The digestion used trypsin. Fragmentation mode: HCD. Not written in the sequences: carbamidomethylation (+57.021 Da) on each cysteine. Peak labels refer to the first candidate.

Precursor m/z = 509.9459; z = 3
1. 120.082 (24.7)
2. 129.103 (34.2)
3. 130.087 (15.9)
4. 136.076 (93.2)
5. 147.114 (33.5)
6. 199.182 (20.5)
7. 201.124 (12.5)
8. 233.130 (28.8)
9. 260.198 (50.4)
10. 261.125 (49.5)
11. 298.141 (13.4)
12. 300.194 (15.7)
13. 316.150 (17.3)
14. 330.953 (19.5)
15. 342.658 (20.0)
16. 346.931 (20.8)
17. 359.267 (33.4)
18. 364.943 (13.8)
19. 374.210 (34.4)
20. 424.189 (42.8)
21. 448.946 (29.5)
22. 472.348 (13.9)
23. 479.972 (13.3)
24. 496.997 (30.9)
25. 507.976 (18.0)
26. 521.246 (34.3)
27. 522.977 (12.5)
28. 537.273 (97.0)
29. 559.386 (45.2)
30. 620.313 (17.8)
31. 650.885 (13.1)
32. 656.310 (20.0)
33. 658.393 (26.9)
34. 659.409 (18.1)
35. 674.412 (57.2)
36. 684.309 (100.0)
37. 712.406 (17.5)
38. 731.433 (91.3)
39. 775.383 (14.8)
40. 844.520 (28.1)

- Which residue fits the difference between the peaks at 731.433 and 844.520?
  The gap is 113.087, which matches leucine or isoleucine (L/I), residue mass 113.084.

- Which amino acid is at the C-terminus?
  K (lysine).

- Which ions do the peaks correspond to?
  y1-H2O 129.103; y1-NH3 130.087; Y immonium 136.076; y1 147.114; int SL 201.124; a2 233.130; y2 260.198; b2 261.125; int DSL-H2O 298.141; int SLV 300.194; int DSL 316.150; y3 359.267; int PYL 374.210; b3 424.189; y4 472.348; int PYLM(ox) 521.246; b4 537.273; y5 559.386; b5-CH4SO 620.313; a5 656.310; y6 674.412; b5 684.309; y7 731.433; y8 844.520

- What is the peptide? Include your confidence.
  YPYLM(ox)LGDSLVLK - 0.95

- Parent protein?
  Protein O-glucosyltransferase 3 (POGLUT3, Q7Z4H8), residues 382 to 394.

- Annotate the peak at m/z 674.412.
  The ion y6 gives the peak at m/z 674.412; it corresponds to the last 6 residues (DSLVLK), charge 1+.

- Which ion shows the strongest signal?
  It is b5 at m/z 684.309: the first 5 residues (YPYLM), charge 1+.